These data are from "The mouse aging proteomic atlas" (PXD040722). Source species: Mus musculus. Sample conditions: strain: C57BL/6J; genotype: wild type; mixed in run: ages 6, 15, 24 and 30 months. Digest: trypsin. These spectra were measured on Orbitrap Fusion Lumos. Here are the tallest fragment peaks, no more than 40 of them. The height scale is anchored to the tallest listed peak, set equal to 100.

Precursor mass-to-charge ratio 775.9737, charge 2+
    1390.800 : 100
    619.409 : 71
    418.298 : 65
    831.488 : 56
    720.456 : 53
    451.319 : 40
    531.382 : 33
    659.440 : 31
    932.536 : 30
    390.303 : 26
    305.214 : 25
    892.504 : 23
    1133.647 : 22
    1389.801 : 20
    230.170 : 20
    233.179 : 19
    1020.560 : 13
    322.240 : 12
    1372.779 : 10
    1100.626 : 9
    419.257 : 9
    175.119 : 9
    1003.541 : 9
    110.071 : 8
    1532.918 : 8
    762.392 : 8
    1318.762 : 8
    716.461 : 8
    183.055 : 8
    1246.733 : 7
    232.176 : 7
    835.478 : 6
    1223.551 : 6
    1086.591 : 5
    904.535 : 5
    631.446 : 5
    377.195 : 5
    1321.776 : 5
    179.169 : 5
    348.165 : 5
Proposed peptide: [+304.2071]-LLQGDTPAK[+304.2071] (prob. 99%)
Modifications: a TMTpro tag on the N-terminus and a TMTpro tag on K9
Molecular formula: C57[13C]14H121N13[15N]4O20
Error: +0.2 ppm
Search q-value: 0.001
Protein: Periostin (Postn, Q62009)
Taxon: Mus musculus
Neutral mass: 1549.933 Da
Stretches of unproven order: P7-A8
Marked peaks: intact tag at 305.214 | a1 at 390.303 | b1 at 418.298 | y1 at 451.319 | b2 at 531.382 | y3 at 619.409 | a3 at 631.446 | b3 at 659.440 | b4 at 716.461 | y4 at 720.456 | b5 at 831.488 | y5 at 835.478 | y6 at 892.504 | a6 at 904.535 | b6 at 932.536 | y7-NH3 at 1003.541 | y7 at 1020.560 | b8 at 1100.626 | y8 at 1133.647